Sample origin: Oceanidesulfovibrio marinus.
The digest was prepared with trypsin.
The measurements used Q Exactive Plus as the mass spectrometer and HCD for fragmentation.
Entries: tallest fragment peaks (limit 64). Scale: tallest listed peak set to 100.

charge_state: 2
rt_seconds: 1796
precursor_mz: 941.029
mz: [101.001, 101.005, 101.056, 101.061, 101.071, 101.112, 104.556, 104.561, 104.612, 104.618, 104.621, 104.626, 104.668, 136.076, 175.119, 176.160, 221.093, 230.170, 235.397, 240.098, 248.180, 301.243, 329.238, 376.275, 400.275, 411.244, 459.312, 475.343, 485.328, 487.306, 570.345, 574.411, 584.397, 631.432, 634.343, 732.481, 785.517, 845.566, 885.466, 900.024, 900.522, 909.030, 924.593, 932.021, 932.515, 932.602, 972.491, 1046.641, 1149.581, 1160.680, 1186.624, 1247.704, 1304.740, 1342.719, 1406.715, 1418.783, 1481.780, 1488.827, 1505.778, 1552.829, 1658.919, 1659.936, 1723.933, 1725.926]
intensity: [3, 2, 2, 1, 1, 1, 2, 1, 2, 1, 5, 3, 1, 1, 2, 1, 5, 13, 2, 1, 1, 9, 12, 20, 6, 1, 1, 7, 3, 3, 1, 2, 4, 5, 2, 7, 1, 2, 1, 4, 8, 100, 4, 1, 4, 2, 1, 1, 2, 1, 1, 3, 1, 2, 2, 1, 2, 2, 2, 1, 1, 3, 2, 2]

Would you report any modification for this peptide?
Yes. What should be reported: a TMT 6/10/11-plex tag on the N-terminus, oxidation on M4 and a TMT 6/10/11-plex tag on K14.

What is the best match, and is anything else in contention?
[TMT6plex]-VASM[Oxidation]SNNSITGVVK[TMT6plex] - firm

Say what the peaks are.
230.17	intact tag
301.24	a1
329.24	b1
376.28	y1
400.28	b2
459.31	a3
475.34	y2
487.31	b3
570.35	b4-CH4SO
574.41	y3
631.43	y4
634.34	b4
732.48	y5
845.57	y6
885.47	b7-CH4SO
909.03	prec-CH4SO++
932.02	prec-H2O++
932.52	prec-NH3++
932.60	y7
972.49	b8-CH4SO
1046.64	y8
1149.58	b9
1160.68	y9
1186.62	b10-CH4SO
1247.70	y10
1342.72	b12-CH4SO
1406.72	b12
1481.78	y12
1488.83	y13-CH4SO
1505.78	b13
1552.83	y13

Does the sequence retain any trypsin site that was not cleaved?
There are none.

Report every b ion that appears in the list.
b1, b2, b3, b4, b9, b12 and b13.

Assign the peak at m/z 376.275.
mz=376.275; ion=y1; description=the last residue (K), charge 1+

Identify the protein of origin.
Chemotaxis protein CheV (E8L03_12295, A0ABX6NHC1), residues 132 to 145 (other genes whose proteins hold it: 1).